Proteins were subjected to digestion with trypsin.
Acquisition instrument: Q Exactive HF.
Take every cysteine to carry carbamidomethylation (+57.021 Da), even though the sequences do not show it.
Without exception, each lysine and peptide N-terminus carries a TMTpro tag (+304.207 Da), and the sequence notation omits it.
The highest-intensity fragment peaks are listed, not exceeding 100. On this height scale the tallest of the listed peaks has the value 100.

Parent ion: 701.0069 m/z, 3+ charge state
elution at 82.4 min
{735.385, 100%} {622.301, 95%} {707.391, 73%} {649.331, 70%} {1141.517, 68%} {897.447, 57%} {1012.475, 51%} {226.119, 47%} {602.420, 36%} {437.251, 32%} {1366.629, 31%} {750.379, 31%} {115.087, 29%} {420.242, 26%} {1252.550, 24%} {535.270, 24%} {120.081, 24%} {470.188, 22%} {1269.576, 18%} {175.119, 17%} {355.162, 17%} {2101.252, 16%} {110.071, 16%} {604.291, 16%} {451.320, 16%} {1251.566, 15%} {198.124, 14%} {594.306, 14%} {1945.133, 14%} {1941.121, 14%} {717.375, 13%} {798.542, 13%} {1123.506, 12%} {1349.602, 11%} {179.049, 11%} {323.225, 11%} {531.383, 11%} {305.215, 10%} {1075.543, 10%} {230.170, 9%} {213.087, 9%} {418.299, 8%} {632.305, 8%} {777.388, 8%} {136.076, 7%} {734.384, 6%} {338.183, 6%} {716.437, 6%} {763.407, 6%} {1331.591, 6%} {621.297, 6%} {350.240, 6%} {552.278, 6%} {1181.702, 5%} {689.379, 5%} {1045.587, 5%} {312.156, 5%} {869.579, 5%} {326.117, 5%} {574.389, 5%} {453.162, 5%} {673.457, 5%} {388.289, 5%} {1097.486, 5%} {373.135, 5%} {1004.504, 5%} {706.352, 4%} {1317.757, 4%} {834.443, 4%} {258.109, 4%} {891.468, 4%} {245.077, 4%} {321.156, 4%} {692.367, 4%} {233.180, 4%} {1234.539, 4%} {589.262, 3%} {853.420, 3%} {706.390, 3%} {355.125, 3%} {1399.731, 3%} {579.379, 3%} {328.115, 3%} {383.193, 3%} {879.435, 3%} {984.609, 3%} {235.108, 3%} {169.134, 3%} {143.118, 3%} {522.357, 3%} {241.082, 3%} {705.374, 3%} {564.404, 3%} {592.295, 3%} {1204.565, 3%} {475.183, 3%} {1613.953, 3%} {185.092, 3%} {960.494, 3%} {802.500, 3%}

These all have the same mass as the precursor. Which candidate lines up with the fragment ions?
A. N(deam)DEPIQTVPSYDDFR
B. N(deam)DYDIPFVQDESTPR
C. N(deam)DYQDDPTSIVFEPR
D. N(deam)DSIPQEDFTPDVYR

Answer: D

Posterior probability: 99%
Fragment matches:
* 735.385 = b4
* 622.301 = b3
* 707.391 = a4
* 649.331 = y5
* 1141.517 = y9
* 897.447 = y7
* 1012.475 = y8
* 226.119 = internal PQ
* 437.251 = y3
* 1366.629 = y11
* 750.379 = y6
* 420.242 = b1
* 1252.550 = y10-17
* 535.270 = b2
* 120.081 = imm(F)
* 470.188 = internal PQED
* 1269.576 = y10
* 175.119 = y1
* 355.162 = internal PQE
* 604.291 = b3-18
* 1251.566 = y10-18
* 198.124 = internal PQ-28
* 594.306 = a3
* 717.375 = b4-18
* 1123.506 = y9-18
* 1349.602 = y11-17
* 305.215 = whole tag
* 213.087 = internal PD
* 632.305 = y5-17
* 136.076 = imm(Y)
* 338.183 = y2
* 552.278 = y4
* 312.156 = internal PDV
* 373.135 = internal QED
* 258.109 = internal QE
* 245.077 = internal ED
* 321.156 = y2-17
* 355.125 = internal QED-18
* 879.435 = y7-18
* 1204.565 = b8
* 185.092 = internal PD-28
* 960.494 = b6